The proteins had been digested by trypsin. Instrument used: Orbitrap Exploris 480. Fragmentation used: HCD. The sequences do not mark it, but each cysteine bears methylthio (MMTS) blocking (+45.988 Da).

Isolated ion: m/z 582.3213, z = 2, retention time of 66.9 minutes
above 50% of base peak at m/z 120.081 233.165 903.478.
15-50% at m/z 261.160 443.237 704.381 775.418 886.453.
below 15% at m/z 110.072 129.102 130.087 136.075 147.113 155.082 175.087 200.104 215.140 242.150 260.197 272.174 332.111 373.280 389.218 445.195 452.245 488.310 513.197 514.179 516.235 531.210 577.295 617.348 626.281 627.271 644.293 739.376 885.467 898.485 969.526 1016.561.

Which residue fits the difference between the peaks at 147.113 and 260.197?
Gap: 113.084 | Match: leucine or isoleucine (L/I) | Residue mass: 113.084

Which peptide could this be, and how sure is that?
- FIQASEDLLK: almost certain

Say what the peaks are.
120.081 [imm F], 129.102 [y1-H2O], 130.087 [y1-NH3], 147.113 [y1], 200.104 [int. QA], 233.165 [a2], 242.150 [int. IQ], 260.197 [y2], 261.160 [b2], 332.111 [int. SED], 373.280 [y3], 389.218 [b3], 445.195 [int. SEDL], 452.245 [y8^2], 488.310 [y4], 617.348 [y5], 704.381 [y6], 775.418 [y7], 885.467 [y8-H2O], 886.453 [y8-NH3], 903.478 [y8], 1016.561 [y9]

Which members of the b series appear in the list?
b2 and b3.